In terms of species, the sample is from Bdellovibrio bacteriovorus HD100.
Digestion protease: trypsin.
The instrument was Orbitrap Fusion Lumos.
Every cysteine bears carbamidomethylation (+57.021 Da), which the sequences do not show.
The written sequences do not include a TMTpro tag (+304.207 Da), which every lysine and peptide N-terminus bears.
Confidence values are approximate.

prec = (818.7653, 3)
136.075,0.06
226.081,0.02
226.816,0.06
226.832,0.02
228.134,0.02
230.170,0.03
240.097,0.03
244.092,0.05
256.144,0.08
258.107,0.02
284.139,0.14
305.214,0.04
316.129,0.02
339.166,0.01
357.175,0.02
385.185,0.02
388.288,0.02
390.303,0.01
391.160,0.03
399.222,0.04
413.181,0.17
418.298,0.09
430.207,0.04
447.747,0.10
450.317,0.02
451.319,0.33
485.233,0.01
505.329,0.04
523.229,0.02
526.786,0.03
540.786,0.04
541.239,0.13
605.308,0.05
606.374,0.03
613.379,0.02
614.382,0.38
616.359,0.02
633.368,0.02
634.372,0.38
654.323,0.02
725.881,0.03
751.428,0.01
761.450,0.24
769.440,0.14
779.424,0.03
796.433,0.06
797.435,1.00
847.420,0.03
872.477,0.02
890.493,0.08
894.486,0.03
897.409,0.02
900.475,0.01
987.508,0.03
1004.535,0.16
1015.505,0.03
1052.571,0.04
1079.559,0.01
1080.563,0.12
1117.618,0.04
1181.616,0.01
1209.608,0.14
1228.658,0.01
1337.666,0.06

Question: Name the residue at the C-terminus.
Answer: Lysine, i.e. K.

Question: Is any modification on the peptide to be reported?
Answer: No, nothing to report.

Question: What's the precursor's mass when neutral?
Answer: Multiplying (m/z − 1.00728) by 3 gives a neutral mass of 2453.274 Da.

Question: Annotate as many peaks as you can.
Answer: 136.075: imm. Y, 226.081: internal-NE-H2O, 228.134: internal-IN, 240.097: internal-EQ-H2O, 244.092: internal-NE, 256.144: internal-PW-CO, 258.107: internal-EQ, 284.139: internal-PW, 305.214: tag ion, 316.129: internal-WE, 339.166: internal-INE-H2O, 357.175: internal-INE, 390.303: a1, 391.160: internal-NEF, 413.181: internal-PWE, 418.298: b1, 451.319: y1, 485.233: internal-EQIN, 505.329: b2, 541.239: internal-PWEQ, 606.374: a3, 614.382: y2, 616.359: b3-H2O, 634.372: b3, 654.323: internal-PWEQI, 761.450: y3, 769.440: a4, 779.424: b4-H2O, 797.435: b4, 872.477: y4-H2O, 890.493: y4, 894.486: b5, 987.508: y5-NH3, 1004.535: y5, 1052.571: a6, 1080.563: b6, 1117.618: y6, 1181.616: a7, 1209.608: b7, 1228.658: y7-NH3, 1337.666: b8

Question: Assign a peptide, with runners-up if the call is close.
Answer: LSEYPWEQINEFYK
Chance of being right: 99%

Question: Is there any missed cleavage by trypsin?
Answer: None.

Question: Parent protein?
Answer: Uncharacterized protein (Bd0183, Q6MRA8), residues 118 to 131.